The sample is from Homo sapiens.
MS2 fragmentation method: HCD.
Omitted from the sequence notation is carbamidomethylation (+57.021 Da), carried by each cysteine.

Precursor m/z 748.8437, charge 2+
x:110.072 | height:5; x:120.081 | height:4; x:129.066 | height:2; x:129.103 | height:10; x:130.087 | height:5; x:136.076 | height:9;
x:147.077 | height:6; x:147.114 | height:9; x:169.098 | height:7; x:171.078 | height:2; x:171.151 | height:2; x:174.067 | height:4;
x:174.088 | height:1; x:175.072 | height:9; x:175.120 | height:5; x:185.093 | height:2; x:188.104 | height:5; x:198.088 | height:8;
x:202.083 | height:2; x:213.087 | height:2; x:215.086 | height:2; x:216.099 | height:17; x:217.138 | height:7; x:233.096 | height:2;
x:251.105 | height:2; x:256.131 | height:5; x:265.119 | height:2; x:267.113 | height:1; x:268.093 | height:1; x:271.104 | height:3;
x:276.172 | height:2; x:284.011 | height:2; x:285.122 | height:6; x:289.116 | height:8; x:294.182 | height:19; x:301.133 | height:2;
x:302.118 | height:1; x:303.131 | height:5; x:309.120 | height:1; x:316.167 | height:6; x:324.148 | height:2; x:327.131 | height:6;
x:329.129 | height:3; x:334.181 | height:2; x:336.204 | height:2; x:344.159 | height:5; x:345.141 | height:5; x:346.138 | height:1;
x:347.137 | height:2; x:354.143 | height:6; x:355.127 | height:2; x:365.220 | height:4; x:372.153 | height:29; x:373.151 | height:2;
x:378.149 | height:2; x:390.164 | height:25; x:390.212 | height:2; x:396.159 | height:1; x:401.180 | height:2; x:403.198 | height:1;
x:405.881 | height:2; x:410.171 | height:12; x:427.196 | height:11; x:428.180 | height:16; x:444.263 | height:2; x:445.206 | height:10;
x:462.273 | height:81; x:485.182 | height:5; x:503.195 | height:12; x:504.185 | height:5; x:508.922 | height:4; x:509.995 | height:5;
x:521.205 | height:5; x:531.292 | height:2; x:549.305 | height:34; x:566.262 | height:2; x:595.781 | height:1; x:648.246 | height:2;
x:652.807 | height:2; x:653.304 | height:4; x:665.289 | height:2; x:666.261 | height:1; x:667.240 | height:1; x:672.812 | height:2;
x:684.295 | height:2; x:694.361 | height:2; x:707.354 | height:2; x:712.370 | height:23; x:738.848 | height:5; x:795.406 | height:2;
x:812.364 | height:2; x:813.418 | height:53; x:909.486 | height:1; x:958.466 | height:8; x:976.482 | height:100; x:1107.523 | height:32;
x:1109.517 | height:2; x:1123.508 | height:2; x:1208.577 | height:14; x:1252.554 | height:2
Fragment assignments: 147.114 is y1 +K | 294.182 is y2 +F | 365.220 is y3 +A | 462.273 is y4 +P | 549.305 is y5 +S | 712.370 is y6 +Y | 813.418 is y7 +T | 976.482 is y8 +Y | 1107.523 is y9 +M | 1208.577 is y10 +T | 175.072 is b2 +SS | 289.116 is b3 +N | 390.164 is b4 +T | 521.205 is b5 +M | 129.103 is y1-H2O | 130.087 is y1-NH3 | 276.172 is y2-H2O | 444.263 is y4-H2O | 531.292 is y5-H2O | 694.361 is y6-H2O | 795.406 is y7-H2O | 958.466 is y8-H2O | 595.781 is y10-H2O++ | 652.807 is y11-H2O++ | 653.304 is y11-NH3++ | 271.104 is b3-H2O | 372.153 is b4-H2O | 503.195 is b5-H2O | 666.261 is b6-H2O | 667.240 is b6-NH3 | 147.077 is a2 | 169.098 is int PA | 174.088 is int SN-CO | 185.093 is int SP | 188.104 is int NT-CO | 198.088 is int NT-H2O | 202.083 is int SN | 215.086 is int TM-H2O | 216.099 is int NT | 233.096 is int TM | 251.105 is int YS | 256.131 is int SPA | 265.119 is int YT | 285.122 is int SNT-H2O | 303.131 is int SNT | 316.167 is int PAF | 329.129 is int NTM-H2O | 347.137 is int NTM | 378.149 is int TMY-H2O | 396.159 is int TMY | 403.198 is int SPAF | 120.081 is F immonium | 136.076 is Y immonium
Peptide: SSNTMYTYSPAFK
Match confidence: 0.99
Modifications: none; Monoisotopic mass: 1495.6653 Da; Share of listed intensity explained: 78%; Protein match: Glycogenin-2 (GYG2, O15488); Residues: 223-235